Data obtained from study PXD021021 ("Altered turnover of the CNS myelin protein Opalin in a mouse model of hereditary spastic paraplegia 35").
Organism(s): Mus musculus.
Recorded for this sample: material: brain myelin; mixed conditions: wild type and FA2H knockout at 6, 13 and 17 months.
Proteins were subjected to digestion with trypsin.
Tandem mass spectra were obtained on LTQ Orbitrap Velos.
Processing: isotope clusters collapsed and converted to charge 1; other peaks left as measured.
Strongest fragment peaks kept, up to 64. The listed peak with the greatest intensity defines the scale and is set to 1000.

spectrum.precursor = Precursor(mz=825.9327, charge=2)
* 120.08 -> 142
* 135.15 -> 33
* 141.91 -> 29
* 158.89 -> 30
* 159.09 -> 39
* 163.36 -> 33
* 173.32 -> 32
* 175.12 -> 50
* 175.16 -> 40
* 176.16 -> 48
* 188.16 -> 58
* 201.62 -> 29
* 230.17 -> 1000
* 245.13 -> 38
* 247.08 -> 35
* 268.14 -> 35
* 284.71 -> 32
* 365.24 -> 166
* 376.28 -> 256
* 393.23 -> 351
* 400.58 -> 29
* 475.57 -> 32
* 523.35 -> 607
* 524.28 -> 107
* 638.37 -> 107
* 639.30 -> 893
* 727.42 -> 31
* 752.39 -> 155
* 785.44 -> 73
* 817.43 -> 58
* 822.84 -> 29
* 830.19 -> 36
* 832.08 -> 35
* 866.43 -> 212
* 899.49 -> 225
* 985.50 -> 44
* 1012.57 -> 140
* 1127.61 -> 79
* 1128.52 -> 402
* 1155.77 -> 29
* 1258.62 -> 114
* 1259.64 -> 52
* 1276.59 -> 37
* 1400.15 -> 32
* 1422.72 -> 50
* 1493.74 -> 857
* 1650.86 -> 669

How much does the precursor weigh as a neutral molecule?
Result 1649.851 Da; calc: (m/z − 1.00728) × 2.

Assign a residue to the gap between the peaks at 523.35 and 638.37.
A difference of 115.02 is observed; it matches aspartate (D), residue mass 115.03.

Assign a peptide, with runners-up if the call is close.
[TMT6plex]-YMDINFDFK[TMT6plex] - high, 99%

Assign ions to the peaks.
y1 (376.28), y2 (523.35), y3 (638.37), y4 (785.44), y5 (899.49), y6 (1012.57), y7 (1127.61), y8 (1258.62), b1 (393.23), b2 (524.28), b3 (639.30), b4 (752.39), b5 (866.43), b7 (1128.52), a1 (365.24), p-NH3++ (817.43), p (1650.86), int. MD (247.08), imm(F) (120.08), intact tag (230.17)